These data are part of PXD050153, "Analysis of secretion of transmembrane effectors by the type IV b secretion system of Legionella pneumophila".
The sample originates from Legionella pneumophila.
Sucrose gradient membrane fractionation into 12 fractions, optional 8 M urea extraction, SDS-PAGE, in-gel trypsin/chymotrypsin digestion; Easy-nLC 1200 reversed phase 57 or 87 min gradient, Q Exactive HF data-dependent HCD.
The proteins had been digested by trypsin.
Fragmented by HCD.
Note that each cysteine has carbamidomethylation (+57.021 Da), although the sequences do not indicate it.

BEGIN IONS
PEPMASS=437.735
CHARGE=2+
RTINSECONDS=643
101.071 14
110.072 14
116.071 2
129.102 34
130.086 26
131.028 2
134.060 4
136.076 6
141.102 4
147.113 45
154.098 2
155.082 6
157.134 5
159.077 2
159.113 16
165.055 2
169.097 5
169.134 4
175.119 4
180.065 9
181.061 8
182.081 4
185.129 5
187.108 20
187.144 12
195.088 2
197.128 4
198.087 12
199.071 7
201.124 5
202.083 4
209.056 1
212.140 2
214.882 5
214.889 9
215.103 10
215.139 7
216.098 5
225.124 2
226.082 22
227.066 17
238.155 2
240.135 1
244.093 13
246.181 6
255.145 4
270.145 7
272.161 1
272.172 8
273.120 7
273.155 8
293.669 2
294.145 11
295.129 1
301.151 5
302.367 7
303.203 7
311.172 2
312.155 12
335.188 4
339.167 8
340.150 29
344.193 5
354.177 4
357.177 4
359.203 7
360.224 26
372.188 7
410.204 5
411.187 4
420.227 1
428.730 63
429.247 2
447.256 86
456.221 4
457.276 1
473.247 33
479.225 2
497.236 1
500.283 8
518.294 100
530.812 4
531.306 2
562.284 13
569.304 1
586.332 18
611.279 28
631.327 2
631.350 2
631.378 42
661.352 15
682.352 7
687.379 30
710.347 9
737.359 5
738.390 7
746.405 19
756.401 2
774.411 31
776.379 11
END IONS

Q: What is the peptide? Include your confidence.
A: QDLASGGVK
Match confidence: confident

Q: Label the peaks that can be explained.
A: 518.294 y6, 447.256 y5, 428.730 precursor-H2O++, 147.113 y1, 631.378 y7, 129.102 y1-H2O, 340.150 b3-NH3, 611.279 b7-H2O, 360.224 y4, 130.086 y1-NH3, 226.082 b2-H2O, 746.405 y8, 227.066 b2-NH3, 101.071 a1, 244.093 b2, 710.347 b8-H2O, 500.283 y6-H2O, 339.167 b3-H2O, 303.203 y3, 273.120 internal ASGG, 246.181 y2, 157.134 internal LA-CO, 216.098 a2, 410.204 b4-H2O, 185.129 internal LA, 301.151 internal SGGV, 411.187 b4-NH3, 202.083 internal SGG, 357.177 b3, 429.247 y5-H2O, 159.077 internal AS, 272.161 internal LAS, 497.236 b5-H2O

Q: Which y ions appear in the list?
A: y1, y2, y3, y4, y5, y6, y7 and y8.